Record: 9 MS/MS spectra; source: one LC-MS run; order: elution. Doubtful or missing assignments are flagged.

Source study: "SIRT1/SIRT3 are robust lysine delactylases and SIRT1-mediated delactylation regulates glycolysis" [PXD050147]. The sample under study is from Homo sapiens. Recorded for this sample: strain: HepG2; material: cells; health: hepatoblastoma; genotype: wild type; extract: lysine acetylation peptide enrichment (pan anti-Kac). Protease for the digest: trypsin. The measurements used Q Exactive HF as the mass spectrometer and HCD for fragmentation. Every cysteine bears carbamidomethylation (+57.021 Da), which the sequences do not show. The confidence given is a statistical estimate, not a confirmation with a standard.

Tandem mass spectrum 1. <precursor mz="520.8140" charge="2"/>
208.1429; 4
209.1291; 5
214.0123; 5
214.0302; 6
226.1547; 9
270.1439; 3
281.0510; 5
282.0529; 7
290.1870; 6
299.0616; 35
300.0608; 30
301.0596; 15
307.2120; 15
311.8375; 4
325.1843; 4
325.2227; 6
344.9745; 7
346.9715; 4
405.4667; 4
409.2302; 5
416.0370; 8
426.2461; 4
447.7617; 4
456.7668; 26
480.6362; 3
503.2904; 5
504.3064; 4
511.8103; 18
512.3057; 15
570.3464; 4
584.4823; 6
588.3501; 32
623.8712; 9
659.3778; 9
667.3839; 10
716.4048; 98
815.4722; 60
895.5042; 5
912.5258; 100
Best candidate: KPVNLNK(+72.02)R, tentative, 40%
Annotated peaks:
- 716.4048: y5+
- 815.4722: y6+
- 912.5258: y7+
- 456.7668: y7++
- 226.1547: b2+
- 325.2227: b3+
- 895.5042: y7-NH3+
- 208.1429: b2-H2O+
- 209.1291: b2-NH3+
- 307.2120: b3-H2O+
- 325.1843: b6-NH3++
- 511.8103: p-H2O++
- 512.3057: p-NH3++

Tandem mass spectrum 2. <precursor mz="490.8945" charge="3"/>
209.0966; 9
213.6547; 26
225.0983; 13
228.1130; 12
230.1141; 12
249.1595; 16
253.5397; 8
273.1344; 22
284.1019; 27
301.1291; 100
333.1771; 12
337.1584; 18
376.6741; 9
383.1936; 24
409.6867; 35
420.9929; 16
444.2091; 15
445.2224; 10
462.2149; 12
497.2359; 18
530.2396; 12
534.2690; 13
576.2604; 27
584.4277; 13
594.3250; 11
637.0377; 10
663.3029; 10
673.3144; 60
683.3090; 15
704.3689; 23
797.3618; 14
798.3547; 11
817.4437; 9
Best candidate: YHPDK(+42.01)NPNEGEK with an M+1 precursor, firm, 99%
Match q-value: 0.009
Annotated peaks:
- 333.1771: y3+
- 462.2149: y4+
- 576.2604: y5+
- 673.3144: y6+
- 337.1584: y6++
- 301.1291: b2+
- 683.3090: b5+
- 797.3618: b6+
- 444.2091: y4-H2O+
- 273.1344: a2+
- 383.1936: int. PDK(+42.01)
- 497.2359: int. PDK(+42.01)N

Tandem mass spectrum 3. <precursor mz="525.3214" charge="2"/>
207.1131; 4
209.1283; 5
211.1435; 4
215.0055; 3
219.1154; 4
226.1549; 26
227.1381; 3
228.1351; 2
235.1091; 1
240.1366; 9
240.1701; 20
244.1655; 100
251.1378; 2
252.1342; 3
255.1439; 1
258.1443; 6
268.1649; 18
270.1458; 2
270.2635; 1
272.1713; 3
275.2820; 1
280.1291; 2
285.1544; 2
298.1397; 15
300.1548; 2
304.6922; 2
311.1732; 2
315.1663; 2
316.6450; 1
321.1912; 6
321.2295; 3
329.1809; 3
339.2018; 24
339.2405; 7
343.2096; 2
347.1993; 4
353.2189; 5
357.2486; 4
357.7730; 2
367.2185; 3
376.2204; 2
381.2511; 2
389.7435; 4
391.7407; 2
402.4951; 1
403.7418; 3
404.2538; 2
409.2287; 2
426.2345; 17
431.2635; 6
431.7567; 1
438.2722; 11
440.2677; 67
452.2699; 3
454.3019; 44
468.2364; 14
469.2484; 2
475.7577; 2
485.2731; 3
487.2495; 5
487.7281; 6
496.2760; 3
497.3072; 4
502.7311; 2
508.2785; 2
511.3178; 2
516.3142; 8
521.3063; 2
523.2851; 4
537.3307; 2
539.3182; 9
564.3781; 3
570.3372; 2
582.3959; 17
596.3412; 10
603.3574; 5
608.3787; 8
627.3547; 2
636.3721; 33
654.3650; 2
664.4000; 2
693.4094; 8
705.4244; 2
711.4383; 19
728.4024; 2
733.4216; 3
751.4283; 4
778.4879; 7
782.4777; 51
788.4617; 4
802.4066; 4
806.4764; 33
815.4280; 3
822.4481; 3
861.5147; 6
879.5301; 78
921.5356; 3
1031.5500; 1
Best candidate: K(+42.01)PAEKPLPK, firm, 99%
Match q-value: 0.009
Annotated peaks:
- 244.1655: y2+
- 357.2486: y3+
- 454.3019: y4+
- 582.3959: y5+
- 711.4383: y6+
- 782.4777: y7+
- 391.7407: y7++
- 879.5301: y8+
- 440.2677: y8++
- 268.1649: b2+
- 339.2018: b3+
- 596.3412: b5+
- 347.1993: b6++
- 806.4764: b7+
- 403.7418: b7++
- 452.2699: b8++
- 226.1549: y2-H2O+
- 227.1381: y2-NH3+
- 339.2405: y3-H2O+
- 861.5147: y8-H2O+
- 431.2635: y8-H2O++
- 431.7567: y8-NH3++
- 251.1378: b2-NH3+
- 321.1912: b3-H2O+
- 788.4617: b7-H2O+
- 240.1701: a2+
- 516.3142: p-H2O++
- 211.1435: int. PL
- 258.1443: int. EK
- 280.1291: int. PAE-H2O
- 298.1397: int. PAE
- 311.1732: int. AEK-H2O
- 329.1809: int. AEK
- 426.2345: int. PAEK
- 523.2851: int. PAEKP
- 636.3721: int. PAEKPL

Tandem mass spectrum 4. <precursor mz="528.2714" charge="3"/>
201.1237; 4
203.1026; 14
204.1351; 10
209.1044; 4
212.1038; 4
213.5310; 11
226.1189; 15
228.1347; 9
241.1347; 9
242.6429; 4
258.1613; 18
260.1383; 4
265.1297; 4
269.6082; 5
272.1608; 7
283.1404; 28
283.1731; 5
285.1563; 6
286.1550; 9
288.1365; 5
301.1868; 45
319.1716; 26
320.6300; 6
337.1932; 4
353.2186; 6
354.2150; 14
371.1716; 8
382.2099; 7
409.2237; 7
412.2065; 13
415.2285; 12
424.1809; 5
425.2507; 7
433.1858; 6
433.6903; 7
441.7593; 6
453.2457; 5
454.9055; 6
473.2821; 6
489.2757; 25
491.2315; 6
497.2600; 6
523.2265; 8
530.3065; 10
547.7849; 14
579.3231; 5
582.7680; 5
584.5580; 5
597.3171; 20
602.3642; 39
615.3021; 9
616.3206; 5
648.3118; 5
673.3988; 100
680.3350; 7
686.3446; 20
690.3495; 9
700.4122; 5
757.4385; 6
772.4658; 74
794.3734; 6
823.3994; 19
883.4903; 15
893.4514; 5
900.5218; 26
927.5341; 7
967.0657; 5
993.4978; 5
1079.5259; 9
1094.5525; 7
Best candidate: TTWVTK(+42.01)HAAENPGK with an M+1 precursor, firm, 99%
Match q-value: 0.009
Annotated peaks:
- 204.1351: y2+
- 301.1868: y3+
- 415.2285: y4+
- 615.3021: y6+
- 686.3446: y7+
- 823.3994: y8+
- 412.2065: y8++
- 993.4978: y9+
- 497.2600: y9++
- 1094.5525: y10+
- 547.7849: y10++
- 597.3171: y11++
- 690.3495: y12++
- 203.1026: b2+
- 371.1716: b3-H2O+

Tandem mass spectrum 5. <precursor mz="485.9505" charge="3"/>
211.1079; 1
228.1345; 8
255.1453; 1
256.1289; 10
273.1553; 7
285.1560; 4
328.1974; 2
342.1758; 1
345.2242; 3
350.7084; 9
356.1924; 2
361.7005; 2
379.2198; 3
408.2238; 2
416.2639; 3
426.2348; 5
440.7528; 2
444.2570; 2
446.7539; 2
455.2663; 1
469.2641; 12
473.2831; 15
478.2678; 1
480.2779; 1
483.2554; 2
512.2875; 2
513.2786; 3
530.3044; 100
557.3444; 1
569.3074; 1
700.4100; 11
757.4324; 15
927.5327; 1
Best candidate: K(+72.02)DRLPLESAVVR with an M+1 precursor, tentative, 40%; else VVKEEKVSIEAPK, speculative, 15%
Different peptides fit this precursor.
Annotated peaks, taking the likeliest candidate:
- 444.2570: a3+

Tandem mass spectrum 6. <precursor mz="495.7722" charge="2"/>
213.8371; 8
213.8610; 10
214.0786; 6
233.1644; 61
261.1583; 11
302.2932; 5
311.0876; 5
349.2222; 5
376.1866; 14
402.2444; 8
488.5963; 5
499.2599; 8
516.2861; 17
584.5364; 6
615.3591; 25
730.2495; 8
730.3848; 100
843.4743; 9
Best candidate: FLGPK(+72.02)NSR, speculative, 35%
Annotated peaks:
- 376.1866: y3+
- 730.3848: y6+
- 843.4743: y7+
- 261.1583: b2+
- 615.3591: b5+
- 233.1644: a2+

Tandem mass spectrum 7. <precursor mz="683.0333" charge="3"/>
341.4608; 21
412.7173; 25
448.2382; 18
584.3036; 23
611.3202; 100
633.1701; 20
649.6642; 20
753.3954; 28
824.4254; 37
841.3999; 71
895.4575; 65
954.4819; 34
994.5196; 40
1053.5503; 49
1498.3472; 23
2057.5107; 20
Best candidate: PATAGK(+42.01)AGGAAVVITEPEHTK, good, 90%
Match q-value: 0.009
Annotated peaks:
- 611.3202: y5+
- 841.3999: y7+
- 954.4819: y8+
- 1053.5503: y9+
- 753.3954: b9+
- 824.4254: b10+
- 412.7173: b10++
- 895.4575: b11+
- 448.2382: b11++
- 994.5196: b12+

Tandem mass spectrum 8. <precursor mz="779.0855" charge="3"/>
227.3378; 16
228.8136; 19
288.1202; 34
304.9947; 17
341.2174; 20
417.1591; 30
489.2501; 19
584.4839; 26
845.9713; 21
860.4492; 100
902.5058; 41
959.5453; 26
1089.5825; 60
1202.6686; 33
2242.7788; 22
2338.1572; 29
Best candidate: TGEEINFGK(+42.01)LITKPSEGTTLR with an M+2 precursor, good, 90%
Annotated peaks:
- 860.4492: y8+
- 1089.5825: y10+
- 1202.6686: y11+
- 902.5058: y16++
- 288.1202: b3+
- 417.1591: b4+
- 341.2174: int. GK(+42.01)L

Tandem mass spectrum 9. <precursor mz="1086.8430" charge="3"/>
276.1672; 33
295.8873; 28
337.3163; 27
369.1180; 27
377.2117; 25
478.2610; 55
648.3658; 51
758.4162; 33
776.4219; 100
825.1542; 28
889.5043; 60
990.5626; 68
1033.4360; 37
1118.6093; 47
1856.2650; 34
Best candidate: LLEDGEDFNLGDALDSSNSM(+15.99)QTIQK(+42.01)TTTR with an M+1 precursor, good, 85%
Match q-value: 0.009
Annotated peaks:
- 276.1672: y2+
- 377.2117: y3+
- 478.2610: y4+
- 648.3658: y5+
- 776.4219: y6+
- 889.5043: y7+
- 990.5626: y8+
- 1118.6093: y9+
- 1033.4360: b9+
- 758.4162: y6-H2O+